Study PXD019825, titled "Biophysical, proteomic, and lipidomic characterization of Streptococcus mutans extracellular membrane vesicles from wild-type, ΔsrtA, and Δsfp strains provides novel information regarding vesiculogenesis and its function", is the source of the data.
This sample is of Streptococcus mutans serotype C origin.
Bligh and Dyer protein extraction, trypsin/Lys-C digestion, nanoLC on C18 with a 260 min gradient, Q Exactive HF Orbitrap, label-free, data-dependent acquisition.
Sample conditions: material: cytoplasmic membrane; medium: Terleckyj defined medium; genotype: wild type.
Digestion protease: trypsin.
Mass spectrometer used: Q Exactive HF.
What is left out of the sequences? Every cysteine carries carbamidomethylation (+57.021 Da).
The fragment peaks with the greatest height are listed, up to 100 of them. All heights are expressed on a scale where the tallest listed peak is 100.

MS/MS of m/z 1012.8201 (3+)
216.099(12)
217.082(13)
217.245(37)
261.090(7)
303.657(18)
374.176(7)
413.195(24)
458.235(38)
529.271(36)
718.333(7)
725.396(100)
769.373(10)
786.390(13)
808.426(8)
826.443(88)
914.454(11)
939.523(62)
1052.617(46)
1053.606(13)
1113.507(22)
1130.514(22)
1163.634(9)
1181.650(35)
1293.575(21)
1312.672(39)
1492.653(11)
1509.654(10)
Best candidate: QFHPYIQTDYSESQMELITPVAHSSK - 0.99
Modifications: none | Molecular formula: C135H202N34O44S | Monoisotopic mass: 3035.4335 Da | Mass error: +1.6 ppm | Intensity explained: 89% | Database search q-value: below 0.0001 | Taxon: Streptococcus mutans | Observed mass: 3035.438 Da | Stretches of unproven order: Q1-H3, P4-I6, T8-D9, S11-E12, S13-Q14, P20-V21, H23-K26
Annotation: 216.10 (SQ internal) | 217.08 (TD internal) | 261.09 (ME internal) | 374.18 (MEL internal) | 413.20 (b3) | 458.24 (y4) | 529.27 (y5) | 725.40 (y7) | 769.37 (b6-NH3) | 786.39 (b6) | 808.43 (y8-H2O) | 826.44 (y8) | 914.45 (b7) | 939.52 (y9) | 1052.62 (y10) | 1113.51 (b9-NH3) | 1130.51 (b9) | 1163.63 (y11-H2O) | 1181.65 (y11) | 1293.58 (b10) | 1312.67 (y12) | 1492.65 (b12-NH3) | 1509.65 (b12)